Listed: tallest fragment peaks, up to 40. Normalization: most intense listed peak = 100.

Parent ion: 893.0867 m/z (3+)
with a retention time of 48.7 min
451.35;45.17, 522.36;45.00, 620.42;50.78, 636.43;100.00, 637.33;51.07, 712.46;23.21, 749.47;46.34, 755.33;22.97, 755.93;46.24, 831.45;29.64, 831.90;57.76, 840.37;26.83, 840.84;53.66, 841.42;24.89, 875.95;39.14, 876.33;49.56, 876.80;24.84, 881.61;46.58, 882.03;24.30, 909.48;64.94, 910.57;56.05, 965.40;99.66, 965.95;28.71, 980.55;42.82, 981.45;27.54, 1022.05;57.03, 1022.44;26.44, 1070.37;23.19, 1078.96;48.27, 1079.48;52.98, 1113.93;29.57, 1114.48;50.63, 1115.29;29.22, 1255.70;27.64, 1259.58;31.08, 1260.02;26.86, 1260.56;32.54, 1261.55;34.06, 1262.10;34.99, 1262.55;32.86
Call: [+304.2071]-SLDEC[+57.0215]C[+57.0215]HSESSTAC[+57.0215]LNAK[+304.2071]
ID confidence: 99%
Modified residues: a TMTpro tag on the N-terminus, carbamidomethylation on C5, carbamidomethylation on C6, carbamidomethylation on C14 and a TMTpro tag on K18 | Chemical formula: C95[13C]14H179N27[15N]4O40S3 | Monoisotopic mass: 2676.2439 Da | Mass error: -2.1 ppm | Share of listed intensity explained: 35% | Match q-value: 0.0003 | Protein's organism: Bos taurus | Neutral mass: 2676.238 Da | Order taken from the database: S1-D3, E4-E9, S11-T12, A13-L15
Assignments:
636.43 y3
909.48 b5 or y5
637.33 y3 isotope
620.42 b3
749.47 y4 or b4
451.35 y1
522.36 y2
980.55 y6
1113.93 b17^2+
1255.70 y9
981.45 y6 isotope
840.37 b12-H2O^2+
755.33 b10^2+

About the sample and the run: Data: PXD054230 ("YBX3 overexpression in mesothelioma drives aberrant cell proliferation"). Species: Homo sapiens. OOPS (AGPC phase partition) interfaces and inputs solubilised in RapiGest, reduced, alkylated, trypsin digested, TMTpro labelled, high-pH reverse-phase fractionated; nano-LC C18 on Orbitrap Eclipse, DDA with TMT MS2/MS3. Experimental condition: material: cultured cells; mixed conditions: mesothelioma patient-derived cell lines 7T, 8T, 13T and healthy primary control cells. The peptides result from digestion with trypsin. Precursor fragmentation: CID. MS2 resolution: low (0.5 m/z tolerance).